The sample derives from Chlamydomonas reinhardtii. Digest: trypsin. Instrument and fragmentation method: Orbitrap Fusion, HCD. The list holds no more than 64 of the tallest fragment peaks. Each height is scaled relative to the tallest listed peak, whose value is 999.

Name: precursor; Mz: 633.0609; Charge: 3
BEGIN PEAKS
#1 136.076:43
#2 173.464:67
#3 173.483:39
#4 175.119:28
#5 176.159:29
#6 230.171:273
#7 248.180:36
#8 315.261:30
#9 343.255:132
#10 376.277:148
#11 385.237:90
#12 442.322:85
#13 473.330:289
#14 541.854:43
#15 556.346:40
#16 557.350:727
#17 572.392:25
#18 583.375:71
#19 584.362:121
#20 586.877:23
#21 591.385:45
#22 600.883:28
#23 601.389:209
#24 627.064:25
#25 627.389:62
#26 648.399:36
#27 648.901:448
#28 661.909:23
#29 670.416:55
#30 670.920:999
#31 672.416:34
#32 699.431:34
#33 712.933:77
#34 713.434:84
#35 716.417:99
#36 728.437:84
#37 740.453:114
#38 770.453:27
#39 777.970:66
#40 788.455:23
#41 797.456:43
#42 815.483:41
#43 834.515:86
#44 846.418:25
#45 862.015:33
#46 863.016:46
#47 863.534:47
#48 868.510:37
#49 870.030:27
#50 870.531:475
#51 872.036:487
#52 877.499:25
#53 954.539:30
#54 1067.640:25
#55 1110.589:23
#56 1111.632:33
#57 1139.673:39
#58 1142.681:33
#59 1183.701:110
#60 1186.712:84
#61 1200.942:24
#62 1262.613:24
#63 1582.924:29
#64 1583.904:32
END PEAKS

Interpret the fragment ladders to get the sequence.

Precursor at m/z 633.0609 and 3+, hence neutral mass 1896.161 Da.

y ladder, read from the C-terminal end, beginning with water plus a proton (19.018):
y1 376.277: +357.259 = K(+229.16)
y2 473.330: +97.053 = P
y3 601.389: +128.059 = Q
y4 716.417: +115.028 = D
y5 815.483: +99.066 = V
Going from the last y ion to the whole peptide (MH+): 1081.69 = residues left unassigned

From a start of one proton (1.007), the b ions read from the N-terminal end:
b1 343.255: +342.248 = L/I with the terminal +229.16
b2 442.322: +99.067 = V
b3 557.350: +115.028 = D

Given the precursor mass, the b ion at 557.350 and the y ion at 815.483 break bonds that are 525.34 apart: residues left unassigned

What the steps support is [TMT6plex]-LVD[525.34]VDQPK[TMT6plex]; they leave the rest open. L = Leu or Ile.

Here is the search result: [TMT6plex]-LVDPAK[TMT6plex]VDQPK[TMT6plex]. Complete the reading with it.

525.34 Da is PAK[TMT6plex], whose residues add up to 525.348.
Whole peptide: calculated 1896.165 Da, measured 1896.161.

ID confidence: 99%
Peak annotations: 230.171: whole tag | 315.261: a1 | 343.255: b1 | 376.277: y1 | 442.322: b2 | 473.330: y2 | 541.854: b6^2 | 557.350: b3 | 583.375: y3-H2O | 584.362: y3-NH3 | 586.877: y6^2 | 591.385: b7^2 | 601.389: y3 | 627.064: precursor-H2O^3 | 627.389: precursor-NH3^3 | 648.901: b8^2 | 661.909: y8-H2O^2 | 670.920: y8^2 | 712.933: b9^2 | 713.434: b9^2 13C | 716.417: y4 | 728.437: y9^2 | 740.453: internal PAK[TMT6plex]VD | 777.970: y10^2 | 815.483: y5 | 868.510: internal PAK[TMT6plex]VDQ